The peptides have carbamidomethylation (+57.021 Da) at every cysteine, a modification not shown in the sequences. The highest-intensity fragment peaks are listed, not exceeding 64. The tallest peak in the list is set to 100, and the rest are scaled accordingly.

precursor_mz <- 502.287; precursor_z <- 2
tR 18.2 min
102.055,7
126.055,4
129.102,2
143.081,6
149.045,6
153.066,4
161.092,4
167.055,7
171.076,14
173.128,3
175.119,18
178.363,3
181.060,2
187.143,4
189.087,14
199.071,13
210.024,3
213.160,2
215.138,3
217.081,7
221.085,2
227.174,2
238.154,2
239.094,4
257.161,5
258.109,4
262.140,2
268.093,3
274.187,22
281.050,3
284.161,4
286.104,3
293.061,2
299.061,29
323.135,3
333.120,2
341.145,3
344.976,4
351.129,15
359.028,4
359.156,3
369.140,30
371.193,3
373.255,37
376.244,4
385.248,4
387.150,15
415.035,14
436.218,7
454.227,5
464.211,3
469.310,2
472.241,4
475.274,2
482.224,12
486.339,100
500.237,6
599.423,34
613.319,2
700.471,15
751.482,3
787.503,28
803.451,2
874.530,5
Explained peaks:
a1	102.055
y1	175.119
int TI-CO	187.143
a2	189.087
b2-H2O	199.071
int LV	213.160
int TI	215.138
b2	217.081
int IL	227.174
y2-NH3	257.161
y2	274.187
b3-H2O	286.104
y3	373.255
y7-H2O++	385.248
b4-H2O	387.150
y4-NH3	469.310
y4	486.339
b5-H2O	500.237
y5	599.423
b6-H2O	613.319
y6	700.471
y7	787.503
y8	874.530
Rank 1: ESSTILVVR (0.90)
Modified residues: none
Elemental formula: C43H78N12O15
Monoisotopic mass: 1002.5710 Da
Explained intensity: 59%
Peptide ends: one end was not made by the enzyme

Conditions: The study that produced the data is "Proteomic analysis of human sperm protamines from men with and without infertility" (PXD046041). Taxon: Homo sapiens. Experimental condition: material: sperm; extract: acid-extracted protamines, gel bands of protamine 1 and 2. Enzymatic digestion was performed using trypsin. Note that the instrument was Orbitrap Fusion Lumos.